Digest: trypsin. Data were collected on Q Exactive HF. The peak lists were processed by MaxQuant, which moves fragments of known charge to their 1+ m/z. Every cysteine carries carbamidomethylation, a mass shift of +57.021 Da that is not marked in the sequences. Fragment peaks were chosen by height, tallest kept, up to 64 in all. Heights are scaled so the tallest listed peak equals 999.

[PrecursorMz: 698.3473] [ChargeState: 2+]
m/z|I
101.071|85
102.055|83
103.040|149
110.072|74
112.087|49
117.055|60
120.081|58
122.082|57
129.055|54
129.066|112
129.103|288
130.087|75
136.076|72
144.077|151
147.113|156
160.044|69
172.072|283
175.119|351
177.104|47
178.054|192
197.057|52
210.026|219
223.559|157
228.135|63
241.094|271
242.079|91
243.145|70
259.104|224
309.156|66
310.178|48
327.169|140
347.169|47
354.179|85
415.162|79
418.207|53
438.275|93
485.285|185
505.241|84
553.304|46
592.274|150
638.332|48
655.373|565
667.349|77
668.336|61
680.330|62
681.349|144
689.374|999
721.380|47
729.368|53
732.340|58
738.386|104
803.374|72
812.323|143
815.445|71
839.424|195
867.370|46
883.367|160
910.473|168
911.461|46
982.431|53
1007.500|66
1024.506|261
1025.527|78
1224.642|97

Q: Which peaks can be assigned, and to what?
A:
m/z 101.071: imm. Q
m/z 129.103: y1-H2O+
m/z 130.087: y1-NH3+
m/z 136.076: imm. Y
m/z 144.077: a1+
m/z 147.113: y1+
m/z 172.072: b1+
m/z 241.094: b2-H2O+
m/z 242.079: b2-NH3+
m/z 259.104: b2+
m/z 310.178: y2+
m/z 354.179: b3-H2O+
m/z 438.275: y3+
m/z 553.304: y4+
m/z 667.349: y5+
m/z 729.368: b7+
m/z 738.386: y6+
m/z 839.424: y7+
m/z 910.473: y8+
m/z 1007.500: y9-NH3+
m/z 1024.506: y9+
m/z 1224.642: y11+

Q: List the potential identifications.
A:
1. [Carbamyl]-QSLNATANDKYK | fairly confident, 90%

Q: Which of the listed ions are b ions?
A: b1, b2 and b7.